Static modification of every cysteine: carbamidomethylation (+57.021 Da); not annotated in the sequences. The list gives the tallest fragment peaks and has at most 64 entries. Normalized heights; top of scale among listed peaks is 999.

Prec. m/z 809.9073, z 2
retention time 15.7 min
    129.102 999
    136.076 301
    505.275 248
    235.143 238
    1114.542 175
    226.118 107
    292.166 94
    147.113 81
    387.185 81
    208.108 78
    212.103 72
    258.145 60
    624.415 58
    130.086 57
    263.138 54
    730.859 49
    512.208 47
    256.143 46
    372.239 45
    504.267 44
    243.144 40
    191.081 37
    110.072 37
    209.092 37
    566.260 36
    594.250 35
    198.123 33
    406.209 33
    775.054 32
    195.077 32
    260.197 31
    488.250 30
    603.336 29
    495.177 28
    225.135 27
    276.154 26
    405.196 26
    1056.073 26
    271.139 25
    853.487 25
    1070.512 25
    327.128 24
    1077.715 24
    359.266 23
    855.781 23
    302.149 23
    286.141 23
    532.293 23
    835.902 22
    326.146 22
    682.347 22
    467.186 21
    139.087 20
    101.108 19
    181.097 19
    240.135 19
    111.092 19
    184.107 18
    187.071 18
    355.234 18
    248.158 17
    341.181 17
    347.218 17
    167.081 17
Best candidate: VYKNPNNGEVVET(+27.99)K [0.90]
Modifications: formylation on T13
Formula: C70H111N19O25
Monoisotopic mass: 1617.7999 Da
Mass error: +0.1 ppm
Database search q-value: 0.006
Protein match: MvaT DNA-binding domain-containing protein (PA2667, Q9I0H1)
Organism: Pseudomonas aeruginosa
Neutral mass: 1617.800 Da
Labelled peaks:
| m/z | ion |
|---|---|
| 101.11 | K immonium |
| 129.10 | y_1-H2O |
| 130.09 | y_1-NH3 |
| 136.08 | Y immonium |
| 147.11 | y_1 |
| 235.14 | a_2 |
| 258.15 | y_2-H2O |
| 263.14 | b_2 |
| 276.15 | y_2 |
| 286.14 | int(GEV) |
| 326.15 | int(NPN) |
| 387.19 | y_3-H2O |
| 405.20 | y_3 |
| 406.21 | int(YKN) |
| 488.25 | b_4-NH3 |
| 504.27 | y_4 |
| 505.28 | b_4 |
| 512.21 | int(PNNGE) |
| 603.34 | y_5 |
| 1114.54 | y_10 |

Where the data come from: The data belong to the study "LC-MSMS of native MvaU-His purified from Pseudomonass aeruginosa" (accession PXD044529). Sample organism: Pseudomonas aeruginosa PAO1. Digest: trypsin. Instrument used: Q Exactive.